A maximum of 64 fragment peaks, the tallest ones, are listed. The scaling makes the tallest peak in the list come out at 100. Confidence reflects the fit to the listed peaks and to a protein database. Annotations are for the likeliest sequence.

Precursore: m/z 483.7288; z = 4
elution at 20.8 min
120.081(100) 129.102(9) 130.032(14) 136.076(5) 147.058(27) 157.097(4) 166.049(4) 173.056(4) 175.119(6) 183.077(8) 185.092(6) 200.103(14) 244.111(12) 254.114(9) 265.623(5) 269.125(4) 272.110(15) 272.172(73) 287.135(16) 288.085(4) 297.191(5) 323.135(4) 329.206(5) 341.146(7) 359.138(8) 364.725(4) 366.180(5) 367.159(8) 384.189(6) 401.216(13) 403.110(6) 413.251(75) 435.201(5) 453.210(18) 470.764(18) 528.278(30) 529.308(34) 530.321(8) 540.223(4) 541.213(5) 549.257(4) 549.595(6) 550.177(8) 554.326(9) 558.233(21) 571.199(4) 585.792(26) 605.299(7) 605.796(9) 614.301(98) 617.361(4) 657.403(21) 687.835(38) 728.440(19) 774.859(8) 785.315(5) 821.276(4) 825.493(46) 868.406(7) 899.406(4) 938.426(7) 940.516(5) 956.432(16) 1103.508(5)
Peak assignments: 120.081 -> Imm-F | 157.097 -> internal-SP-CO | 173.056 -> internal-GD | 175.119 -> y1 | 183.077 -> b2-NH3 | 185.092 -> internal-SP | 200.103 -> b2 | 269.125 -> b3-H2O | 272.172 -> y2 | 287.135 -> b3 | 288.085 -> internal-GDD | 297.191 -> internal-PAK | 329.206 -> y5²⁺ | 359.138 -> internal-SPC(+71.04) | 364.725 -> y6²⁺ | 366.180 -> b4-H2O | 367.159 -> b4-NH3 | 384.189 -> b4 | 401.216 -> y3 | 403.110 -> internal-GDDD | 413.251 -> y7²⁺ | 470.764 -> y8²⁺ | 528.278 -> y9²⁺ | 529.308 -> y4 | 540.223 -> b5-H2O | 549.257 -> y14³⁺ | 549.595 -> y14³⁺ isotope | 554.326 -> internal-PAKKE | 558.233 -> b5 | 585.792 -> y10²⁺ | 605.299 -> y11-H2O²⁺ | 605.796 -> y11-H2O²⁺ isotope | 614.301 -> y11²⁺ | 657.403 -> y5 | 687.835 -> y12²⁺ | 728.440 -> y6 | 774.859 -> y13²⁺ | 825.493 -> y7 | 940.516 -> y8
Leading candidate: AQSPC(+71.04)FGDDDPAKKEPR
Match confidence: strong, 90%
Theoretical neutral mass: 1930.8843 Da; Explained intensity: 79%; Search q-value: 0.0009; From protein: Secernin-1 (Scrn1, Q6AY84); Location: 320-336; Taxon: Rattus norvegicus; Precursor neutral mass: 1930.886 Da; Residues the ladder does not order: A1-Q2

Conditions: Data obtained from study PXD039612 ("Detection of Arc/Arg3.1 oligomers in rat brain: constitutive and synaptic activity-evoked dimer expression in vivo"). Biological source: Rattus norvegicus. DSG-crosslinked tissue lysates immunoprecipitated (anti-Arc antibody or nanobody), SDS-PAGE, Coomassie-stained bands excised, in-gel trypsin digest; nanoLC C18 with Exploris 480, FAIMS (CV -45/-65 V), DDA. Proteins were proteolysed with trypsin. Run on Orbitrap Exploris 480, fragmented with HCD.